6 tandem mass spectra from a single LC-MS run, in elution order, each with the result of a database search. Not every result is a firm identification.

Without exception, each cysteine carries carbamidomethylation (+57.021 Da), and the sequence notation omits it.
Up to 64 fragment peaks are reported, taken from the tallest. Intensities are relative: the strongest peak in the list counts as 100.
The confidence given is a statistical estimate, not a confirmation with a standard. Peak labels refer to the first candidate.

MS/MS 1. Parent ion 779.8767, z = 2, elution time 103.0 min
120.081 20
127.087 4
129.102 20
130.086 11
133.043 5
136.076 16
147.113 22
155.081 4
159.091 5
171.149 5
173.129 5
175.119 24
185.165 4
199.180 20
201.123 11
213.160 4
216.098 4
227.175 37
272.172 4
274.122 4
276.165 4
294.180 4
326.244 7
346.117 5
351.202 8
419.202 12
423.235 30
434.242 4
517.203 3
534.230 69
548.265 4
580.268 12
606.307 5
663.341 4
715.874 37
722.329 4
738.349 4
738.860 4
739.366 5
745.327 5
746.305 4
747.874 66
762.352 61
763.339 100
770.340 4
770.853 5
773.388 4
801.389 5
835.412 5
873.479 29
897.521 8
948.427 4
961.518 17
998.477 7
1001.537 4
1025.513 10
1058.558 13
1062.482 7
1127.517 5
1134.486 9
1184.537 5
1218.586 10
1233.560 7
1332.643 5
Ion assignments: no ion series assigned
Proposed peptide: no confident match
Seems to contain ions of: LLLCGGAPLSATTQR (2+), giving y1 175.12, b2 227.18, y6 663.34, y8 873.48, y10 1001.54, y11 1058.56, y12 1218.59

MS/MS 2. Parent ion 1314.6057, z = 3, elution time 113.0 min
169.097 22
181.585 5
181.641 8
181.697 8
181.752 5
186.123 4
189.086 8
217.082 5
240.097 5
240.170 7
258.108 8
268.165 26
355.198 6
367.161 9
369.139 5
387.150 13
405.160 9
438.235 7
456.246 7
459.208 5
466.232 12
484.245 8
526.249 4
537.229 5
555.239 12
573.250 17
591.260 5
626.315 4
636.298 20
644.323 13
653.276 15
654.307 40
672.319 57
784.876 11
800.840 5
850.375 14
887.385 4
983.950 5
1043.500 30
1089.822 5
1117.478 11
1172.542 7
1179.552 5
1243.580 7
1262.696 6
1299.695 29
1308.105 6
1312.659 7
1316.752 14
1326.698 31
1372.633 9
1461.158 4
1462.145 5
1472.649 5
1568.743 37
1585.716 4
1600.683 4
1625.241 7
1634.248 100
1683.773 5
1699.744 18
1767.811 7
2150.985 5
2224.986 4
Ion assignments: no ion series assigned
Proposed peptide: no confident match
Seems to contain ions of: STSEPAVPPEEAEPHTEPEEQVPVEAEPQNIEDEAK (3+), giving b2 189.09, b4 405.16, b6 573.25, y5 591.26, b7 672.32, y9 1043.50, y10 1172.54, y11 1243.58, y14 1568.74

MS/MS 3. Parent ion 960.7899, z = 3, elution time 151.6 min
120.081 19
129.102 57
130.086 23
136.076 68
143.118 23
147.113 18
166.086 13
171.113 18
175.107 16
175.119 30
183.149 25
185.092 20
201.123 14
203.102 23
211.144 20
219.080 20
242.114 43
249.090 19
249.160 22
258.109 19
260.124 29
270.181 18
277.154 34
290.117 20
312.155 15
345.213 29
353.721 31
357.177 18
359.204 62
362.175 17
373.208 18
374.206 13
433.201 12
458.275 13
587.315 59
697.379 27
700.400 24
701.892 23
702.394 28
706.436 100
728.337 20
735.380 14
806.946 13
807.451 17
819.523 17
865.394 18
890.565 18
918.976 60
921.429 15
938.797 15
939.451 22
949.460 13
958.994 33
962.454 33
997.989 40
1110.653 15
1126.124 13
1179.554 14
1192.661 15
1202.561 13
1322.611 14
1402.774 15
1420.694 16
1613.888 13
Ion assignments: no ion series assigned
Proposed peptide: not identified

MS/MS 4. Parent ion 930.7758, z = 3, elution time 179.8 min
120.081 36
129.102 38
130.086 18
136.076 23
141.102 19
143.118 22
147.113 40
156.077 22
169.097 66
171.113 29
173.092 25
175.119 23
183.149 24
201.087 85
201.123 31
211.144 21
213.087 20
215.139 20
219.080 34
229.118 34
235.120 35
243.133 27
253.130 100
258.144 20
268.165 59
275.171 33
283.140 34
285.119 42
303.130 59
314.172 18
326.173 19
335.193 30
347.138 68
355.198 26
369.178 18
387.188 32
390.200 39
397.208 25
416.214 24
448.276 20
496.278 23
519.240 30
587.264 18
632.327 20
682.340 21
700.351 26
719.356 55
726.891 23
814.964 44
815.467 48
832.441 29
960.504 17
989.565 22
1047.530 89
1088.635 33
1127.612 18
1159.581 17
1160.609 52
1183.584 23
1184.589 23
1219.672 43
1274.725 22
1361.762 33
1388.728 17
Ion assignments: no ion series assigned
Proposed peptide: no confident match

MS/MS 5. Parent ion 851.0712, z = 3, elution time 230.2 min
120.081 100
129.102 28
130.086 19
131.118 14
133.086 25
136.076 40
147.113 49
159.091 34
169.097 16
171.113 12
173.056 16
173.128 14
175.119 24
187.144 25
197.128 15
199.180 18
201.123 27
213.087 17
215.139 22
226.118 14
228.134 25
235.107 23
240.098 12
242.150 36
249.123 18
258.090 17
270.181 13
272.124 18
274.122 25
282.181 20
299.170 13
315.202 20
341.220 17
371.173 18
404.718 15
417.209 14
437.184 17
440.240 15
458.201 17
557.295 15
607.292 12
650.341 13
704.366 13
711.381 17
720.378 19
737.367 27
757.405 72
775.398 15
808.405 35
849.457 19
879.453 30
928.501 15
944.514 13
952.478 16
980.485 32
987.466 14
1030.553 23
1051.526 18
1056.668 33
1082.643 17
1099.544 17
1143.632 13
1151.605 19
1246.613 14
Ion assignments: no ion series assigned
Proposed peptide: unassigned

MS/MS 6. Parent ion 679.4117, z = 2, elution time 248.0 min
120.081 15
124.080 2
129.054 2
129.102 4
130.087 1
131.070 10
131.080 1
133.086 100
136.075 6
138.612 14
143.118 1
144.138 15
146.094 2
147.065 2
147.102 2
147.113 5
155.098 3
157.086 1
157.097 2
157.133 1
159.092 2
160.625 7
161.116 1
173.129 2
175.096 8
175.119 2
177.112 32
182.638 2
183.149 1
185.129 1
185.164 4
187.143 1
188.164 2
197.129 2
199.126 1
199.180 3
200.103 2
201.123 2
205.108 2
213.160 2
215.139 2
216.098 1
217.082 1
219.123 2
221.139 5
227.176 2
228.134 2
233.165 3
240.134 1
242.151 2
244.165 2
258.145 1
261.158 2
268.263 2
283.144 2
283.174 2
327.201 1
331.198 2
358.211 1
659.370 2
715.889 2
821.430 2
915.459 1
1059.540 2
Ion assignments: no ion series assigned
Proposed peptide: no reliable match

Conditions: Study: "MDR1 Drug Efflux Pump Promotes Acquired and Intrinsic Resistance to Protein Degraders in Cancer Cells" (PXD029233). The sample was sourced from Homo sapiens. Experimental condition: strain: SUM159; material: cancer cells; resistance: MZ1-resistant; extract: total proteome. The digestion used trypsin. Fragmentation technique: HCD.